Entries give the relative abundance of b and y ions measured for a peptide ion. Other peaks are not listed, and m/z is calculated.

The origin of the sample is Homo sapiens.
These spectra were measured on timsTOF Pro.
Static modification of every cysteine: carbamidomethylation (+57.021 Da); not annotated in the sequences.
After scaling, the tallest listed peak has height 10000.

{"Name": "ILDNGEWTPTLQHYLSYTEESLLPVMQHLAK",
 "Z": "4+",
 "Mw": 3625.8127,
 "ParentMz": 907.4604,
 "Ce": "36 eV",
 "mz_values": [227.175, 342.202, 456.245, 462.260, 468.293, 518.802, 596.352, 618.860, 642.309, 683.382, 727.392, 753.373, 826.460, 828.389, 834.904, 923.474, 923.513, 929.436, 980.016, 1016.494, 1026.489, 1036.597, 1067.018, 1130.078, 1196.061, 1239.577],
 "intensity_values": [7988, 5845, 2013, 6689, 4609, 5391, 3635, 5908, 4351, 7856, 3376, 6621, 4417, 6494, 1428, 8896, 8052, 1624, 7988, 4675, 3635, 10000, 3572, 8765, 2142, 5454],
 "label": ["b2", "b3", "b4", "y8++", "y4", "y9++", "y5", "y11++", "b6", "y12++", "y6", "b13++", "y7", "b7", "b14++", "y16++", "y8", "b8", "y17++", "b17++", "b9", "y9", "b18++", "y19++", "b20++", "b21++"]}

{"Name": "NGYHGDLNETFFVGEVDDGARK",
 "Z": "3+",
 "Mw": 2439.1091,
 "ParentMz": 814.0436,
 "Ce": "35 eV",
 "mz_values": [335.135, 431.272, 523.267, 546.299, 596.801, 661.326, 757.326, 760.395, 776.347, 889.437, 890.402, 946.459, 956.458, 984.969, 1000.412, 1045.527, 1053.498, 1192.596, 1248.528],
 "intensity_values": [5288, 4194, 7124, 4312, 2299, 3333, 3391, 4080, 10000, 7700, 9023, 5117, 6782, 3679, 3103, 3562, 7529, 2299, 2012],
 "label": ["b3", "y4", "y10++", "y5", "y11++", "y6", "b7", "y7", "b14++", "y8", "b16++", "y9", "y17++", "y18++", "b9", "y10", "y19++", "y11", "b11"]}

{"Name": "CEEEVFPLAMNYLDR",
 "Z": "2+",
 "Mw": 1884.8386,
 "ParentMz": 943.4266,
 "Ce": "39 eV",
 "mz_values": [290.081, 403.230, 419.123, 548.166, 566.293, 647.234, 680.336, 794.303, 811.377, 882.414, 1004.439, 1075.476, 1092.551, 1239.619, 1338.688, 1596.773],
 "intensity_values": [8013, 10000, 4871, 7759, 5703, 5640, 4102, 6216, 1475, 5322, 1282, 3525, 5576, 2563, 3911, 2500],
 "label": ["b2", "y3", "b3", "b4", "y4", "b5", "y5", "b6", "y6", "y7", "b8", "b9", "y9", "y10", "y11", "y13"]}